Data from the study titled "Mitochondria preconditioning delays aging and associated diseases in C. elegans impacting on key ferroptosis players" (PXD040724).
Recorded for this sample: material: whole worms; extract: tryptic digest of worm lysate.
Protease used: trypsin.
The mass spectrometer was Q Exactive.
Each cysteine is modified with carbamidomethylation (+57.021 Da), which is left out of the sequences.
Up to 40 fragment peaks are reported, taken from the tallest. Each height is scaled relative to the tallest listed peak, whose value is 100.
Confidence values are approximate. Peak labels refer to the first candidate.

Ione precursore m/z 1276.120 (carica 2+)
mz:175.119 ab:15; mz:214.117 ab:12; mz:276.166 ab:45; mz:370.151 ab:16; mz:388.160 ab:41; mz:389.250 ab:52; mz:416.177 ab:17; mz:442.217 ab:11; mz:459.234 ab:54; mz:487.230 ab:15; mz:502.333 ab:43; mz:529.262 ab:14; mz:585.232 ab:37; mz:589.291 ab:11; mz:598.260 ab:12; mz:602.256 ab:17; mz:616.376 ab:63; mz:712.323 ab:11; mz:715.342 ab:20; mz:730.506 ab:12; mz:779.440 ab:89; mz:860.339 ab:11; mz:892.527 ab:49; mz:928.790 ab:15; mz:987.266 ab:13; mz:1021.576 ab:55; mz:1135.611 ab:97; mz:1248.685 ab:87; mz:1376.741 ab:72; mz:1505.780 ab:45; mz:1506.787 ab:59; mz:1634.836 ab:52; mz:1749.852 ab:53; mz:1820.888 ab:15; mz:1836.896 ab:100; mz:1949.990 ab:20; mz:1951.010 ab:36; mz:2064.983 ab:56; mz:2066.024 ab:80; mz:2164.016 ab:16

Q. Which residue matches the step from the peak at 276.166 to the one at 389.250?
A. The match is leucine or isoleucine (L/I): gap 113.084, residue mass 113.084.

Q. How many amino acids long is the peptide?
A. 21 residues long.

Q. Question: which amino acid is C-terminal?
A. Arginine, i.e. R.

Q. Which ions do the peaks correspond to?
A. 175.119 (y1 +R); 276.166 (y2 +T); 389.250 (y3 +L); 502.333 (y4 +L); 616.376 (y5 +N); 779.440 (y6 +Y); 892.527 (y7 +L); 1021.576 (y8 +E); 1135.611 (y9 +N); 1248.685 (y10 +L); 1376.741 (y11 +Q); 1505.780 (y12 +E); 1634.836 (y13 +E); 1749.852 (y14 +D); 1836.896 (y15 +S); 1949.990 (y16 +L); 2064.983 (y17 +D); 388.160 (b3 +WSN); 487.230 (b4 +V); 602.256 (b5 +D); 715.342 (b6 +L); 370.151 (b3-H2O); 585.232 (b5-NH3); 459.234 (a4); 214.117 (int NV); 416.177 (int SNVD); 1506.787 (y12+i)

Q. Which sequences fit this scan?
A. WSNVDLSDEEQLNELYNLLTR
Match confidence: very strong

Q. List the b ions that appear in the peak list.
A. b3, b4, b5 and b6.

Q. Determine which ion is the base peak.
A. m/z 1836.896 represents y15, namely the last 15 residues (SDEEQLNELYNLLTR), charge 1+.

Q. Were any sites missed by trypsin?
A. The peptide contains none.